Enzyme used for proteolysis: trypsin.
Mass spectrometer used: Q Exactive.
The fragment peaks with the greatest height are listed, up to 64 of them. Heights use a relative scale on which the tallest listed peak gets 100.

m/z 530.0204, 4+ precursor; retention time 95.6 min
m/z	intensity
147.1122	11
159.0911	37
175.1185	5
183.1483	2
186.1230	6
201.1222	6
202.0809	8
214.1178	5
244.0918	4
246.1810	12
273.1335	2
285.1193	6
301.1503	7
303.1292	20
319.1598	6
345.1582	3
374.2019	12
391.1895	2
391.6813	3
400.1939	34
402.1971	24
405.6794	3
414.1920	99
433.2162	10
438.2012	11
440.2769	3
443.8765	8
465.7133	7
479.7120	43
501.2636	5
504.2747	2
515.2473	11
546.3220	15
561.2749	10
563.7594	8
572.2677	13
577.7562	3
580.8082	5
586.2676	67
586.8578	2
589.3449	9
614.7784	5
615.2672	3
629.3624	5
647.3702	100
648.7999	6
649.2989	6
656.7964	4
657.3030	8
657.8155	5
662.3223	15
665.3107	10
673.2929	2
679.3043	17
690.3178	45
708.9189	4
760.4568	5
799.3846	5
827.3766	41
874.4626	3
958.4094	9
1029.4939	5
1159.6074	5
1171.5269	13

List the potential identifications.
RFEQEHMVNWITSNVVK (prob. 99%)

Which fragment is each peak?
* 147.1122 = y1
* 159.0911 = W immonium
* 186.1230 = internal VN-CO
* 202.0809 = internal SN
* 214.1178 = internal VN
* 246.1810 = y2
* 285.1193 = internal TSN-H2O
* 301.1503 = internal SNV
* 303.1292 = internal TSN
* 345.1582 = internal MVN
* 400.1939 = internal VNW
* 402.1971 = internal TSNV
* 405.6794 = b6-NH3++
* 414.1920 = b6++
* 433.2162 = b3
* 479.7120 = b7++
* 546.3220 = y5
* 561.2749 = b4
* 577.7562 = b9-NH3++
* 586.2676 = b9++
* 629.3624 = y6-H2O
* 647.3702 = y6
* 662.3223 = a5
* 673.2929 = b5-NH3
* 679.3043 = b10++
* 690.3178 = b5
* 760.4568 = y7
* 799.3846 = a6
* 827.3766 = b6
* 958.4094 = b7
* 1171.5269 = b9

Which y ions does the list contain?
y1, y2, y5, y6 and y7.

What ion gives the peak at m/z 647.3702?
The peak at m/z 647.3702 belongs to y6, i.e. the last 6 residues (TSNVVK), charge 1+.

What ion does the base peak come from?
m/z 647.3702 = y6; the last 6 residues (TSNVVK), charge 1+.